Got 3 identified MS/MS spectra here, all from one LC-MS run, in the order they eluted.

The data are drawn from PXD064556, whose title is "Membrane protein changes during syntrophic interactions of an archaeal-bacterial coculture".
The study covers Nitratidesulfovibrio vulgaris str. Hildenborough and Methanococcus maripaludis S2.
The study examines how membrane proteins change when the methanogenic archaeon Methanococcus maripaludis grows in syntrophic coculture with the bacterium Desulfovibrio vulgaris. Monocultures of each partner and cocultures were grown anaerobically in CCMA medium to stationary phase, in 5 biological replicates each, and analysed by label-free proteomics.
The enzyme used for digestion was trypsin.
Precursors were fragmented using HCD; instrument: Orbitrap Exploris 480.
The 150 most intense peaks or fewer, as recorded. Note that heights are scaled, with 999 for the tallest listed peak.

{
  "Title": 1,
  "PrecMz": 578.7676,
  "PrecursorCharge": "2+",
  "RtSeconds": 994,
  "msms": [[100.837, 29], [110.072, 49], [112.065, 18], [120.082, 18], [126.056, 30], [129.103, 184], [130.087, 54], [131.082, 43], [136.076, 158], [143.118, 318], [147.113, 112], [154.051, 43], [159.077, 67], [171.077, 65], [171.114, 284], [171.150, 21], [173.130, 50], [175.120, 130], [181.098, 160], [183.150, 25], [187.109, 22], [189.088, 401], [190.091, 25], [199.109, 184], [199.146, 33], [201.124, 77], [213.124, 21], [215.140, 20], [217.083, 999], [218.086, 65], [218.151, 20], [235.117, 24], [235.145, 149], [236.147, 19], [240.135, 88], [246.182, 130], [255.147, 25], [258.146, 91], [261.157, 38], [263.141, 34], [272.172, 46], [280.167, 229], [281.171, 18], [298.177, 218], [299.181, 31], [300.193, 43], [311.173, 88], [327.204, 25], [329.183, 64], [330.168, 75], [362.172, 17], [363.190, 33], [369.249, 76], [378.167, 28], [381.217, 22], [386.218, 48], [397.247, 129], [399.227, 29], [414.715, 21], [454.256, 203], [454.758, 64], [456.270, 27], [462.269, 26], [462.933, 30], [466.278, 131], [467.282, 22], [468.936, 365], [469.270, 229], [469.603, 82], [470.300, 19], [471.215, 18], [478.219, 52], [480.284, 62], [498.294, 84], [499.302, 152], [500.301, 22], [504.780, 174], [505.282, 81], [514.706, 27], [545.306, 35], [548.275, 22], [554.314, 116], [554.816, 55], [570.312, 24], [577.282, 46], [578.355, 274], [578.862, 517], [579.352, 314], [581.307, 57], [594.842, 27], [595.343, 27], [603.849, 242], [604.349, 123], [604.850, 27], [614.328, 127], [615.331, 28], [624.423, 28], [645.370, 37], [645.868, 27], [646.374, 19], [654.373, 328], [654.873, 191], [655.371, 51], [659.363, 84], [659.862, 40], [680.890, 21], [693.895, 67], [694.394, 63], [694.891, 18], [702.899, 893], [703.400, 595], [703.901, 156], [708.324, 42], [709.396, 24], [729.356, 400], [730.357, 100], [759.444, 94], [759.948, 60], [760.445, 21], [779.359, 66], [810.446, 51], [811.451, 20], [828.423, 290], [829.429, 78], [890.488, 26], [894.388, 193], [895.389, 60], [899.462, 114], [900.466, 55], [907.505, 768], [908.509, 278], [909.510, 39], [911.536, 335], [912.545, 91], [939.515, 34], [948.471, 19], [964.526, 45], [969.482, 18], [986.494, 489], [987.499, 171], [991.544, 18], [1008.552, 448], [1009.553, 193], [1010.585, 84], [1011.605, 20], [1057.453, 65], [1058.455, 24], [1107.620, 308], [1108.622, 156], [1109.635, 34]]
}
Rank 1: VYDAMVDTDK
Confidence: 90%
Calculated mass: 1155.5118 Da; Precursor error: +7.7 ppm; Intensity explained: 7%; Cleavages seen: 7 of 9; From protein: Conserved hypothetical archaeal protein (MMP0736, Q6LZ93); Residues: 24-33; Organism: Methanococcus maripaludis; Observed mass: 1155.521 Da; Stretches of unproven order: M5-V6, T8-D9
Fragment assignments:
- 129.10: y1-H2O
- 130.09: y1-NH3
- 136.08: imm Y
- 147.11: y1
- 235.15: a2
- 236.15: a2 isotope
- 263.14: b2
- 363.19: y3
- 378.17: b3
- 478.22: y4
- 708.32: y6
- 779.36: y7
- 894.39: y8
- 895.39: y8 isotope
- 1057.45: y9
- 1058.46: y9 isotope
Likely co-fragmented peptide: SEIPTVVTPTKDYKR, charge 3, m/z 578.66; its peaks: y1 175.12, b2 217.08, b3 330.17, y3 466.28, y4 581.31, y6 810.45, y7 907.51, y8 1008.55, y9 1107.62

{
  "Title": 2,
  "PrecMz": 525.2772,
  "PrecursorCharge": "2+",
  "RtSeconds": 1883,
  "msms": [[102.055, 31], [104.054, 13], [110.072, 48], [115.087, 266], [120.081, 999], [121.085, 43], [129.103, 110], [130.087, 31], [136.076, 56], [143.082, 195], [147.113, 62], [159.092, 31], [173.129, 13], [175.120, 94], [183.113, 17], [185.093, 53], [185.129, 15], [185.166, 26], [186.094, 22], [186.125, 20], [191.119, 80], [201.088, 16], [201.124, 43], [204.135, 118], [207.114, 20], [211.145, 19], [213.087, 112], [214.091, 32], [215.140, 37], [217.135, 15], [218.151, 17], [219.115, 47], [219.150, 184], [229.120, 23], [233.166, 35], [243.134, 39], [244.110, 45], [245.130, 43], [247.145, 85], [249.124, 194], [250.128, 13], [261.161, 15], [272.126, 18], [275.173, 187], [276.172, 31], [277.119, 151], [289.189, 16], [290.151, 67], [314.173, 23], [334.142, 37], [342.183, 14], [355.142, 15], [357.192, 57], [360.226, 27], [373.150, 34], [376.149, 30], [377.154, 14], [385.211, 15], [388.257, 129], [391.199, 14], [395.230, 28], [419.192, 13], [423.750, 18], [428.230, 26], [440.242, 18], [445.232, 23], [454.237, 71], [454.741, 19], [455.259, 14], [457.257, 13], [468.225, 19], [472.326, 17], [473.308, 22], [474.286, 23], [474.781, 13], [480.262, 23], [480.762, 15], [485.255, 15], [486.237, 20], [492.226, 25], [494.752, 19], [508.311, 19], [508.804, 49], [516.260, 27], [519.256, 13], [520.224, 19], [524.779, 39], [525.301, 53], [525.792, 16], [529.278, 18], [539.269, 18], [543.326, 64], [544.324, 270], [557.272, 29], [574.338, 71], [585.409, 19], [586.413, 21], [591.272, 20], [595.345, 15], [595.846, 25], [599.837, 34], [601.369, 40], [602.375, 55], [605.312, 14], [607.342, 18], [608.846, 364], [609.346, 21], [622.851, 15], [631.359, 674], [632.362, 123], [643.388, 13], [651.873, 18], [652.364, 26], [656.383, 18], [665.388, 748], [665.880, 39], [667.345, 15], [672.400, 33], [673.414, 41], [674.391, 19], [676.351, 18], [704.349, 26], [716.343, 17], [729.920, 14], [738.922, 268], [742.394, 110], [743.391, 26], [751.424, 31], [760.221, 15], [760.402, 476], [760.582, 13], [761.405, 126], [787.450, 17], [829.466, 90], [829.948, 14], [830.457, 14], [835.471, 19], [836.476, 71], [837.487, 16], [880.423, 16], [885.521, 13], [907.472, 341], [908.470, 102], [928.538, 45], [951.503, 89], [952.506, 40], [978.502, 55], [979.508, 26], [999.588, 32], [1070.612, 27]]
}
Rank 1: AAFEGWLAGK
Confidence: 99%
Calculated mass: 1048.5342 Da; Precursor error: +5.4 ppm; Intensity explained: 53%; Cleavages seen: 9 of 9; From protein: Pyruvate:ferredoxin oxidoreductase (poR, Q726T1); Residues: 908-917; Organism: Nitratidesulfovibrio vulgaris; Observed mass: 1048.540 Da; Stretches of unproven order: none
Fragment assignments:
- 102.06: imm E
- 115.09: a2
- 120.08: imm F
- 121.09: imm F isotope
- 129.10: y1-H2O
- 130.09: y1-NH3
- 143.08: b2
- 147.11: y1
- 159.09: imm W
- 185.13: internal LA
- 186.13: y2-H2O
- 191.12: internal AF-CO
- 204.14: y2
- 219.12: internal AF
- 244.11: internal GW
- 249.12: internal FE-CO
- 250.13: internal FE-CO isotope
- 275.17: y3
- 277.12: internal FE
- 290.15: b3
- 334.14: internal FEG
- 355.14: internal EGW-H2O
- 357.19: internal GWL
- 373.15: internal EGW
- 388.26: y4
- 391.20: a4
- 419.19: b4
- 428.23: internal GWLA
- 445.23: y8-H2O++
- 454.24: y8++
- 454.74: y8++ isotope
- 486.24: internal EGWL
- 520.22: internal FEGW
- 574.34: y5
- 631.36: y6
- 632.36: y6 isotope
- 742.39: y7-H2O
- 743.39: y7-H2O isotope
- 760.40: y7
- 761.41: y7 isotope
- 907.47: y8
- 908.47: y8 isotope
- 978.50: y9
- 979.51: y9 isotope

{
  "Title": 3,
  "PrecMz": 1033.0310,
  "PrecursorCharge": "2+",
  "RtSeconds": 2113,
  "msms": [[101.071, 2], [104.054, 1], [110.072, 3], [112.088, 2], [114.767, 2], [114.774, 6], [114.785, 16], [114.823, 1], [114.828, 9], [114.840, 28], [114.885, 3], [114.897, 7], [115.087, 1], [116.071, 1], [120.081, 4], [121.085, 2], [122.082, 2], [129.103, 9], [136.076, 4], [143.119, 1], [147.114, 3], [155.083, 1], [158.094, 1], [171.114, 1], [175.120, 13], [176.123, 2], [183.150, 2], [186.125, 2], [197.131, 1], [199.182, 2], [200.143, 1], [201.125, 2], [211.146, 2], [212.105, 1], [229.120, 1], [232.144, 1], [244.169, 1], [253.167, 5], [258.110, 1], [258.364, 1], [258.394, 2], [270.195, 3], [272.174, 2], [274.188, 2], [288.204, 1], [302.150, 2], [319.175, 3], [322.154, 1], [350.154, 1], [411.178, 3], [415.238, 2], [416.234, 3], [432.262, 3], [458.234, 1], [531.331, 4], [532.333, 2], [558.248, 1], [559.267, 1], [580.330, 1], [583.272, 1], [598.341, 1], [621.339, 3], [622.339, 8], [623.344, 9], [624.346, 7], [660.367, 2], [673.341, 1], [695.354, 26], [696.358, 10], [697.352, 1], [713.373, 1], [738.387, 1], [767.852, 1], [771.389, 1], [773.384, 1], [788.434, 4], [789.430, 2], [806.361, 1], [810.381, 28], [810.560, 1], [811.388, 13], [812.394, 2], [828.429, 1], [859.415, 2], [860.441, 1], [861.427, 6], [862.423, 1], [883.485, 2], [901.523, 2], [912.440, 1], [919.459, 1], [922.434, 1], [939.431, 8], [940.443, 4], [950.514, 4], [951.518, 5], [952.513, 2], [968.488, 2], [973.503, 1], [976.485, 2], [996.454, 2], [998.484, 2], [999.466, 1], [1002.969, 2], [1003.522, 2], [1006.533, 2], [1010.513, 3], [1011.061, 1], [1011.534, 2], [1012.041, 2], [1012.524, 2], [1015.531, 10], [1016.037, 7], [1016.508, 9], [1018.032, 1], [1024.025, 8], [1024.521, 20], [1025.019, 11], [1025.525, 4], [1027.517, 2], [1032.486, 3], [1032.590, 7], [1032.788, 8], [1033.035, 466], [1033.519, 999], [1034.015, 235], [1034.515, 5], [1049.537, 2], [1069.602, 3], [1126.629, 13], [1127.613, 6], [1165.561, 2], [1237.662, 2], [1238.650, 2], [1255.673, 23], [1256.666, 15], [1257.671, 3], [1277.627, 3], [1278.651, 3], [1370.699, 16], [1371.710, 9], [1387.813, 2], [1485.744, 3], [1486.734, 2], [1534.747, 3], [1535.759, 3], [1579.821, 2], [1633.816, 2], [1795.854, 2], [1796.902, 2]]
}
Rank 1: LRYFDDEGPAIQEVLSGR
Confidence: 99%
Calculated mass: 2064.0276 Da; Precursor error: +9.6 ppm; Intensity explained: 34%; Cleavages seen: 15 of 17; From protein: Amino acid ABC transporter, periplasmic amino acid-binding protein (DVU_0675, Q72EA3); Residues: 175-192; Organism: Nitratidesulfovibrio vulgaris; Observed mass: 2064.047 Da; Stretches of unproven order: Y3-F4, P9-A10
Fragment assignments:
- 101.07: imm Q
- 112.09: imm R-NH3
- 120.08: imm F
- 136.08: imm Y
- 155.08: internal GP
- 158.09: y1-NH3
- 175.12: y1
- 176.12: y1 isotope
- 201.13: internal LS
- 229.12: internal EV
- 232.14: y2
- 253.17: b2-NH3
- 258.11: internal QE
- 270.20: b2
- 302.15: y3-NH3
- 319.18: y3
- 415.24: y4-NH3
- 416.23: b3-NH3
- 432.26: y4
- 531.33: y5
- 532.33: y5 isotope
- 580.33: b4
- 660.37: y6
- 695.35: b5
- 696.36: b5 isotope
- 788.43: y7
- 810.38: b6
- 811.39: b6 isotope
- 812.39: b6 2nd isotope
- 901.52: y8
- 939.43: b7
- 940.44: b7 isotope
- 976.49: y17++
- 996.45: b8
- 1024.03: prec-H2O++
- 1024.52: prec-NH3++
- 1025.02: prec-NH3++ isotope
- 1025.53: prec-NH3++ 2nd isotope
- 1033.04: prec++
- 1069.60: y10
- 1126.63: y11
- 1237.66: y12-H2O
- 1238.65: y12-NH3
- 1255.67: y12
- 1256.67: y12 isotope
- 1257.67: y12 2nd isotope
- 1277.63: b11
- 1370.70: y13
- 1371.71: y13 isotope
- 1485.74: y14
- 1534.75: b13
- 1535.76: b13 isotope
- 1633.82: b14
- 1795.85: y16